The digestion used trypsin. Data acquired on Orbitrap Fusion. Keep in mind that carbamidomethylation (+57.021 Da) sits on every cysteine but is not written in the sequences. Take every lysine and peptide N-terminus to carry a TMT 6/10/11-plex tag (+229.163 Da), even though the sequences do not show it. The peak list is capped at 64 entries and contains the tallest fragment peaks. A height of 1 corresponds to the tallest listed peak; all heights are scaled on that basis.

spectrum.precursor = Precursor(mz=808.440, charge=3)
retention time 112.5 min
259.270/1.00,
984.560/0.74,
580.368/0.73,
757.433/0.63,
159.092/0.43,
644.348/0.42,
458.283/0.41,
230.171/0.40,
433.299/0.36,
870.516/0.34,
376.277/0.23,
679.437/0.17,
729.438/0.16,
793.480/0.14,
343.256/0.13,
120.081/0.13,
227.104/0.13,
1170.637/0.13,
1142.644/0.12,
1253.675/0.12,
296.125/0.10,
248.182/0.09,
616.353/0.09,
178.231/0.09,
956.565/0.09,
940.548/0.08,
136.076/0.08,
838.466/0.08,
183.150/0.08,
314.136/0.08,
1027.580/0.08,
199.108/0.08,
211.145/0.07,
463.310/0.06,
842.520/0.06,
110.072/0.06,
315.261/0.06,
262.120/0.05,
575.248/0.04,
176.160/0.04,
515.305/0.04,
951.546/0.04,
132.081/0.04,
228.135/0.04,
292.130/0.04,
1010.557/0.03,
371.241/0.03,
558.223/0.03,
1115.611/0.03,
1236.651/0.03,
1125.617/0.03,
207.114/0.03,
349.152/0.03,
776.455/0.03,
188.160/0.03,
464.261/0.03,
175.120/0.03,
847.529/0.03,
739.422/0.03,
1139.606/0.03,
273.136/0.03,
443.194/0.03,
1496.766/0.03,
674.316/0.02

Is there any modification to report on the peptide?
Yes, this peptide has deamidation on N2.

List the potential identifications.
1) LN(deam)GELINWPESFNVFGK [0.99]

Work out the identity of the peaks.
984.560 [b7], 580.368 [y3], 757.433 [b5], 159.092 [immonium W], 644.348 [b4], 458.283 [b2], 230.171 [whole tag], 433.299 [y2], 870.516 [b6], 376.277 [y1], 679.437 [y4], 729.438 [a5], 793.480 [y5], 343.256 [b1], 120.081 [immonium F], 227.104 [internal PE], 1170.637 [b8], 1142.644 [a8], 1253.675 [y9], 296.125 [internal PES-H2O], 616.353 [a4], 956.565 [a7], 940.548 [y6], 314.136 [internal PES], 1027.580 [y7], 199.108 [internal PE-CO], 842.520 [a6], 315.261 [a1], 262.120 [internal FN], 575.248 [internal PESFN], 515.305 [b3], 228.135 [internal IN], 1010.557 [y7-NH3], 1236.651 [y9-NH3], 349.152 [internal SFN], 776.455 [y5-NH3], 739.422 [b5-H2O], 1139.606 [y8-NH3], 674.316 [internal PESFNV]

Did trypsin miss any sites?
No, none.